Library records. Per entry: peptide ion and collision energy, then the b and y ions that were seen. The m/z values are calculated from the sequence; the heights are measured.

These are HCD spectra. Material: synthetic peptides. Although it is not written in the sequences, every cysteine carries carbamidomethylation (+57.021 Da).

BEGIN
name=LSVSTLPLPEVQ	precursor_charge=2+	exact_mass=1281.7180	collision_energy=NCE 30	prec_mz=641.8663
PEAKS
{147.076, 73} y1 | {201.123, 8} b2 | {246.145, 41} y2 | {300.192, 2} b3 | {375.187, 3} y3
{387.224, 3} b4 | {472.240, 100} y4 | {488.271, 7} b5 | {585.324, 6} y5 | {601.356, 7} b6
{682.377, 29} y6 | {698.408, 4} b7 | {795.461, 9} y7 | {811.492, 5} b8 | {1037.588, 4} b10
END

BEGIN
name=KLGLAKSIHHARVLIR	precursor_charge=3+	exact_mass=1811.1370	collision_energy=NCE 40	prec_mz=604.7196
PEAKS
{175.119, 100} y1 | {242.186, 4} b2 | {288.203, 6} y2 | {299.208, 4} b3 | {364.250, 4} y6(2+)
{401.287, 6} y3 | {432.780, 7} y7(2+) | {483.329, 4} b5 | {500.355, 11} y4 | {501.309, 19} y8(2+)
{557.851, 17} y9(2+) | {601.367, 48} y10(2+) | {656.902, 13} b12(2+) | {665.415, 41} y11(2+) | {700.933, 56} y12(2+)
{727.494, 6} y6 | {757.476, 11} y13(2+) | {785.986, 85} y14(2+) | {842.528, 44} y15(2+) | {864.553, 7} y7
{1001.612, 4} y8 | {1312.796, 4} b12
END

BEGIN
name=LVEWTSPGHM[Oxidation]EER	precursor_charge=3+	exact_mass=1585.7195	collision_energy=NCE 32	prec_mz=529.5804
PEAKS
{175.119, 10} y1 | {213.160, 60} b2 | {304.162, 19} y2 | {342.202, 11} b3 | {359.153, 10} y5(2+)
{387.664, 6} y6(2+) | {433.204, 6} y3 | {436.190, 100} y7(2+) | {479.706, 46} y8(2+) | {528.282, 2} b4
{530.230, 24} y9(2+) | {580.240, 9} y4 | {623.269, 23} y10(2+) | {687.791, 23} y11(2+) | {717.298, 5} y5
{737.325, 5} y12(2+) | {774.320, 9} y6 | {871.373, 51} y7 | {958.405, 19} y8 | {1059.452, 17} y9
END

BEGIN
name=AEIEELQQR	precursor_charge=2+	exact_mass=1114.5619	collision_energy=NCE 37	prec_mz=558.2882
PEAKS
{175.119, 24} y1 | {201.087, 80} b2 | {303.178, 17} y2 | {314.171, 8} b3 | {431.236, 29} y3
{443.214, 3} b4 | {544.320, 47} y4 | {673.363, 75} y5 | {802.405, 100} y6 | {915.489, 49} y7
{1044.532, 1} y8
END

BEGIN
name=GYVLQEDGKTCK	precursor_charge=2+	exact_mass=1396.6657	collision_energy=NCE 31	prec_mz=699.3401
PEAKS
{147.113, 8} y1 | {221.092, 81} b2 | {307.143, 14} y2 | {320.160, 100} b3 | {408.191, 22} y3
{433.245, 12} b4 | {483.221, 12} y8(2+) | {536.286, 5} y4 | {539.763, 36} y9(2+) | {561.303, 2} b5
{589.298, 23} y10(2+) | {593.308, 37} y5 | {670.829, 3} y11(2+) | {690.346, 8} b6 | {708.334, 36} y6
{837.377, 70} y7 | {965.436, 61} y8 | {1078.520, 79} y9 | {1091.537, 4} b10 | {1177.588, 15} y10
{1251.567, 1} b11
END

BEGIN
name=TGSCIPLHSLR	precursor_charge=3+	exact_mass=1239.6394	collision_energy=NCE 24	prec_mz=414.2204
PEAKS
{159.076, 26} b2 | {175.119, 4} y1 | {246.108, 5} b3 | {256.651, 13} y4(2+) | {288.203, 3} y2
{313.193, 4} y5(2+) | {361.719, 67} y6(2+) | {375.235, 18} y3 | {406.139, 3} b4 | {418.261, 18} y7(2+)
{498.276, 10} y8(2+) | {512.294, 23} y4 | {519.223, 1} b5 | {541.792, 22} y9(2+) | {570.303, 17} y10(2+)
{625.378, 8} y5 | {722.431, 100} y6 | {835.515, 4} y7
END

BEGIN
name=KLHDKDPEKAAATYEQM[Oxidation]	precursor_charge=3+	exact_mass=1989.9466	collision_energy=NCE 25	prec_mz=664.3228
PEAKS
{166.053, 98} y1 | {242.186, 3} b2 | {294.112, 41} y2 | {369.201, 5} b6(2+) | {379.245, 4} b3
{423.154, 7} y3 | {482.248, 3} b8(2+) | {494.272, 6} b4 | {546.296, 5} b9(2+) | {581.814, 5} b10(2+)
{586.218, 6} y4 | {617.333, 12} b11(2+) | {622.367, 2} b5 | {627.787, 9} y11(2+) | {652.852, 20} b12(2+)
{687.265, 4} y5 | {703.375, 27} b13(2+) | {737.394, 15} b6 | {749.348, 2} y13(2+) | {758.303, 3} y6
{784.907, 43} b14(2+) | {806.862, 1} y14(2+) | {849.428, 100} b15(2+) | {875.391, 5} y15(2+) | {913.458, 100} b16(2+)
{931.933, 2} y16(2+) | {963.489, 2} b8
END

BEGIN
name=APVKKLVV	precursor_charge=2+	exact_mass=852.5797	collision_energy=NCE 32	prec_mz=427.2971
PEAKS
{118.086, 14} y1 | {169.097, 20} b2 | {217.155, 11} y2 | {268.166, 4} b3 | {343.252, 2} y6(2+)
{368.758, 11} b7(2+) | {391.779, 100} y7(2+) | {396.261, 3} b4 | {458.334, 10} y4 | {524.355, 5} b5
{586.429, 26} y5 | {637.440, 11} b6 | {685.497, 18} y6 | {736.508, 6} b7 | {782.550, 5} y7
END

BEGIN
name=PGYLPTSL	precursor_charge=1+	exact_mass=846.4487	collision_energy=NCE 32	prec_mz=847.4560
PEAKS
{155.081, 16} b2 | {219.134, 6} y2 | {318.145, 100} b3 | {320.182, 6} y3 | {417.234, 72} y4
{431.229, 22} b4 | {528.282, 6} b5 | {530.318, 9} y5 | {629.329, 2} b6 | {716.361, 4} b7
END